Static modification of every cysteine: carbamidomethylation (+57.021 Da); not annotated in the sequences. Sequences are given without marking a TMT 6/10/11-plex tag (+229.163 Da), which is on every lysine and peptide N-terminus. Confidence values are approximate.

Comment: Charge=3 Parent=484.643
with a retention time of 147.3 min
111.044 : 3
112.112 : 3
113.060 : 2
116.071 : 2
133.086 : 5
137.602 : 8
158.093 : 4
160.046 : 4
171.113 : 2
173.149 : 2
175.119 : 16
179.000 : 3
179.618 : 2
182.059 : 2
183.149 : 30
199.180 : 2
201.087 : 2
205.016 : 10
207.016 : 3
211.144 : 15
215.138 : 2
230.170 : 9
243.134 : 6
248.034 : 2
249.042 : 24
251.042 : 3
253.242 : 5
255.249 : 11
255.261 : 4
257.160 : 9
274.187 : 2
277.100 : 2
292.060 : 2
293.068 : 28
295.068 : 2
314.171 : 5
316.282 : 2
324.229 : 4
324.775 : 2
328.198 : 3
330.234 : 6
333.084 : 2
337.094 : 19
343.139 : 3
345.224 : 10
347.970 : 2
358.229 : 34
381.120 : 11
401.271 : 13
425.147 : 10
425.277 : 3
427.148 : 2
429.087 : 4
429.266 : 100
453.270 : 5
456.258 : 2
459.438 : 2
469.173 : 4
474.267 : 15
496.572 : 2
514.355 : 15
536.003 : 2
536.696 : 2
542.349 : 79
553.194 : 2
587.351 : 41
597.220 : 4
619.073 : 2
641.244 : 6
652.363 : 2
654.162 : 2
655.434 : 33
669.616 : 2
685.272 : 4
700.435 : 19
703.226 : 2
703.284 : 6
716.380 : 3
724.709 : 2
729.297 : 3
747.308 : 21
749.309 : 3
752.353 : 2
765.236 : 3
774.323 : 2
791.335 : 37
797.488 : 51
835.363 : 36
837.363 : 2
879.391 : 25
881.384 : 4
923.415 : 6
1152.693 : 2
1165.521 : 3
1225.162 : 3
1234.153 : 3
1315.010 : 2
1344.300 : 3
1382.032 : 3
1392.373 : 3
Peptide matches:
- QALIPIIEAVR [99%]
Mods: only the fixed ones
Matched intensity: 57%
Bonds covered: 10 of 10
Protein match: Apolipoprotein A-Ib (A0A3Q2D4Y7)
Residues: 181-191
Organism: Cyprinodon variegatus
Observed mass: 1450.907 Da
Order not shown by the fragments: none
Peak assignments:
175.119,y1
274.187,y2
345.224,y3
474.267,y4
587.351,y5
700.435,y6
797.488,y7
358.229,b1
429.266,b2
542.349,b3
655.434,b4
158.093,y1-NH3
257.160,y2-NH3
328.198,y3-NH3
456.258,y4-H2O
330.234,a1
401.271,a2
514.355,a3
171.113,internal-AV
183.149,internal-IP-CO
201.087,internal-EA
211.144,internal-IP
215.138,internal-IE-CO
243.134,internal-IE
314.171,internal-IEA
324.229,internal-LIP
453.270,internal-PIIE
230.170,tag ion

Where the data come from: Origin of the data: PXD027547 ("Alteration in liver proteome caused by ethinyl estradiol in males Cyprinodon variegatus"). The sample was obtained from Cyprinodon variegatus. Conditions of this sample: run type: fraction series; material: liver; sex: male; TMT mix: 5 ethinyl estradiol 100 ng/L pools and 5 solvent control (DMSO) pools; time: 7 days exposure. Proteins were subjected to digestion with trypsin. The mass spectrometer was LTQ Orbitrap Elite.